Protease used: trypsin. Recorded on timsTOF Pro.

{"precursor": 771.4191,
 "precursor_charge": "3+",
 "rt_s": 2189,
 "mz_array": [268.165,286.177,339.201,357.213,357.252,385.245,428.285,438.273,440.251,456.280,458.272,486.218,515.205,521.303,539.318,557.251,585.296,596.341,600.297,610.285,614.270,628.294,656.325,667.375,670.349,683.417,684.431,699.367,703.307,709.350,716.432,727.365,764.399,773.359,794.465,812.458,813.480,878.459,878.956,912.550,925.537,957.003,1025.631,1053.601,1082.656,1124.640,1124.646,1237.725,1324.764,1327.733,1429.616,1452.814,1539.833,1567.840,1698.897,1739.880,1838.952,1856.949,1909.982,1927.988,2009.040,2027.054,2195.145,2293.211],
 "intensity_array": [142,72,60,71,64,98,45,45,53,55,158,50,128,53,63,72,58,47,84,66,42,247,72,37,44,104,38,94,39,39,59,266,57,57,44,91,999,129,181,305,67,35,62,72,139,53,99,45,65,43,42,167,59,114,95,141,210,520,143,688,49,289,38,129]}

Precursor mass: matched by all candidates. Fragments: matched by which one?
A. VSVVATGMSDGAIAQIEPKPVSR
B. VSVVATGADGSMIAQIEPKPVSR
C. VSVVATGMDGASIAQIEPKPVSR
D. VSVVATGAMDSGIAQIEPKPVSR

VSVVATGMDGASIAQIEPKPVSR (C).

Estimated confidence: 90%
Annotated peaks:
268.165 b3-18
286.177 b3
357.213 int(SVVA)
357.252 a4
385.245 b4
428.285 a5
438.273 b5-18
456.280 b5
458.272 y4
539.318 b6-18
596.341 b7-18
683.417 y6
812.458 y7
878.459 y17^2
878.956 y17^2 M+1
925.537 y8
1053.601 y9
1124.640 y10
1237.725 y11
1324.764 y12
1452.814 y14
1567.840 y15
1698.897 y16
1838.952 y18-18
1856.949 y18
1909.982 y19-18
1927.988 y19
2009.040 y20-18
2027.054 y20
2195.145 y22-18